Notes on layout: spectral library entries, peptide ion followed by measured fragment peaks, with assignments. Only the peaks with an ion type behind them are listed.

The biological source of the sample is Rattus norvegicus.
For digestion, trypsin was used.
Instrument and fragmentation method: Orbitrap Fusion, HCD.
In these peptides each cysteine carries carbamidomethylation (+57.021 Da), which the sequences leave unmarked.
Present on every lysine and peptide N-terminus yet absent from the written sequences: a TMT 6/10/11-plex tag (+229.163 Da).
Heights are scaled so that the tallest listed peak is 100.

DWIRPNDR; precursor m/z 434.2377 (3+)
```
{157.108, 5} = y1-H2O
{158.092, 10} = y1-NH3
{159.092, 50} = W immonium
{175.119, 80} = y1
{212.103, 11} = int. PN
{230.170, 25} = cleaved tag
{251.124, 7} = y4++
{273.119, 6} = y2-NH3
{290.146, 8} = y2
{320.662, 5} = y5-NH3++
{327.130, 11} = int. PND
{345.198, 90} = b1
{385.717, 6} = y6++
{387.163, 11} = y3-NH3
{400.735, 15} = b4++
{404.189, 14} = y3
{456.272, 5} = int. WIR
{478.757, 46} = y7++
{483.231, 12} = y4-H2O
{484.215, 21} = y4-NH3
{501.242, 100} = y4
{503.282, 33} = a2
{506.283, 10} = b6++
{531.277, 68} = b2
{563.796, 8} = b7++
{616.366, 7} = a3
{640.316, 18} = y5-NH3
{644.361, 12} = b3
{753.400, 16} = y6-NH3
{783.436, 7} = b4-NH3
{939.479, 5} = y7-NH3
```
Posterior probability: 0.99

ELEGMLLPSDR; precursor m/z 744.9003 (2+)
```
{158.092, 21} = y1-NH3
{167.081, 9} = int. PS-H2O
{175.119, 100} = y1
{185.092, 9} = int. PS
{230.170, 81} = cleaved tag
{273.119, 10} = y2-NH3
{300.119, 11} = int. PSD
{331.218, 36} = a1
{359.213, 55} = b1
{360.151, 12} = y3-NH3
{431.195, 9} = int. LEGM
{444.302, 15} = a2
{457.204, 42} = y4-NH3
{472.297, 34} = b2
{474.231, 45} = y4
{587.316, 9} = y5
{601.341, 21} = b3
{658.362, 55} = b4
{700.400, 11} = y6
{761.407, 36} = a5
{789.402, 94} = b5
{874.490, 10} = a6
{888.461, 40} = y8
{902.486, 63} = b6
{999.493, 9} = y9-H2O
{1015.571, 26} = b7
{1017.503, 15} = y9
{1130.587, 31} = y10
```
Posterior probability: 0.99

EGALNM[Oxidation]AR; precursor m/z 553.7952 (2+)
```
{158.092, 7} = y1-NH3
{175.119, 17} = y1
{229.130, 4} = y2-NH3
{230.170, 16} = cleaved tag
{246.156, 9} = y2
{329.193, 2} = y3-CH4SO
{331.218, 7} = a1
{359.213, 7} = b1
{416.235, 6} = b2
{443.236, 2} = y4-CH4SO
{459.277, 7} = a3
{487.272, 28} = b3
{521.796, 100} = p-CH4SO++
{556.320, 2} = y5-CH4SO
{572.361, 6} = a4
{600.356, 23} = b4
{627.358, 2} = y6-CH4SO
{684.379, 17} = y7-CH4SO
{686.404, 13} = a5
{714.399, 26} = b5
{797.436, 8} = b6-CH4SO
{868.473, 2} = b7-CH4SO
```
Posterior probability: 0.99

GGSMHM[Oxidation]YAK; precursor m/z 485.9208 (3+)
```
{136.075, 5} = Y immonium
{230.170, 29} = cleaved tag
{287.191, 2} = b1
{344.213, 6} = b2
{350.176, 29} = b5++
{376.276, 28} = y1
{403.250, 20} = a3
{413.235, 5} = b3-H2O
{423.694, 4} = b6++
{431.245, 65} = b3
{447.313, 40} = y2
{464.588, 4} = p-CH4SO+++
{534.291, 53} = a4
{544.275, 6} = b4-H2O
{562.286, 100} = b4
{610.376, 36} = y3
{671.349, 8} = a5
{693.413, 32} = y4-CH4SO
{699.344, 7} = b5
{757.413, 2} = y4
```
Posterior probability: 0.99

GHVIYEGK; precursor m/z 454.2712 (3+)
```
{136.075, 19} = Y immonium
{212.629, 13} = b2++
{230.170, 70} = cleaved tag
{259.197, 3} = a1
{262.163, 3} = b3++
{287.191, 23} = b1
{376.276, 35} = y1
{396.255, 29} = a2
{424.250, 100} = b2
{433.297, 34} = y2
{495.324, 18} = a3
{505.267, 8} = int. VIYE
{523.319, 39} = b3
{544.330, 5} = y3-H2O
{562.340, 23} = y3
{636.402, 5} = b4
{725.403, 24} = y4
```
Posterior probability: 0.99

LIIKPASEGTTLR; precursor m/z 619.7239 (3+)
```
{158.092, 5} = y1-NH3
{175.119, 24} = y1
{230.170, 100} = cleaved tag
{271.176, 4} = y2-NH3
{288.203, 4} = y2
{315.259, 23} = a1
{343.255, 35} = b1
{428.343, 5} = a2
{456.339, 21} = b2
{463.844, 18} = b4++
{547.320, 9} = y5
{547.889, 4} = b6++
{569.422, 8} = b3
{584.434, 3} = int. IIK
{591.404, 5} = b7++
{644.875, 5} = y10++
{655.926, 7} = b8++
{684.436, 7} = b9++
{701.417, 5} = y11++
{725.956, 3} = b10-H2O++
{734.961, 5} = b10++
{757.958, 5} = y12++
{763.394, 3} = y7
{834.432, 3} = y8
{931.483, 32} = y9
```
Posterior probability: 0.99